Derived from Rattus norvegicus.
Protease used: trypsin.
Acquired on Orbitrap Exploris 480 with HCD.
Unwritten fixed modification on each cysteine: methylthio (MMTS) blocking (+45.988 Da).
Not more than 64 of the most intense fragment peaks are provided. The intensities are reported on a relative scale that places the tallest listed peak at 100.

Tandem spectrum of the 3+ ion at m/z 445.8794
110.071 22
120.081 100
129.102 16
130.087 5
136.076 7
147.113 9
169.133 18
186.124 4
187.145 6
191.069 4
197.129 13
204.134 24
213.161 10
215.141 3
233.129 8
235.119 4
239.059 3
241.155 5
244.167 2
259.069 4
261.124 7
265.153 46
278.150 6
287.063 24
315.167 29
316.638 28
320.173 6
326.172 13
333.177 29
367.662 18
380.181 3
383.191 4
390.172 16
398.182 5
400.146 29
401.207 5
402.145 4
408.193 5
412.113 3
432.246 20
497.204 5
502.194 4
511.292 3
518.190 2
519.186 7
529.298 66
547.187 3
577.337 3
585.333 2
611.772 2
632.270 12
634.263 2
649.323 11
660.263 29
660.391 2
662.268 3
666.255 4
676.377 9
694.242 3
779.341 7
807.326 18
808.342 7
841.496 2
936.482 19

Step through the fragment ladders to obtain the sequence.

For precursor m/z 445.8794 and charge 3+: neutral mass 1334.616 Da.

Here is the y series, read from the C-terminus and starting from water plus a proton (19.018):
y1 147.113: +128.095 = K
y2 204.134: +57.021 = G
y3 333.177: +129.043 = E
y4 432.246: +99.069 = V
y5 529.298: +97.052 = P
y? 936.482: +407.184 = a stretch of undetermined residues
From the final y ion to the full peptide (MH+): 399.14 = a stretch of undetermined residues

Start at 1.007 (a proton) and follow the b series from the N-terminus:
b? 400.146: +399.139 = a stretch of undetermined residues
b? 497.204: +97.058 = P
b? 660.263: +163.059 = Y
b? 807.326: +147.063 = F

Together the steps give (399.139 Da)PYFPVEGK, with each open stretch written as its mass.

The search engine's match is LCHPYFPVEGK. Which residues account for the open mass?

- LC(+45.99)H: calculated 399.140, observed 399.139
Whole peptide: calculated 1334.615 Da, measured 1334.616.

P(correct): 99%
Fragment ions:
120.081  imm. F
529.298  y5
265.153  y5++
660.263  b5
315.167  y3-H2O
333.177  y3
400.146  b3
287.063  CH internal
204.134  y2
110.071  imm. H
432.246  y4
936.482  y8
807.326  b6
169.133  PV-CO internal
129.102  y1-H2O
197.129  PV internal
326.172  PVE internal
632.270  a5
147.113  y1
233.129  PY-CO internal
261.124  PY internal
779.341  a6
136.076  imm. Y
408.193  PYF internal
130.087  y1-NH3
398.182  HPY internal
497.204  b4
383.191  PVEG internal
235.119  HP internal
259.069  CH-CO internal
186.124  y2-H2O
511.292  y5-H2O
611.772  y10++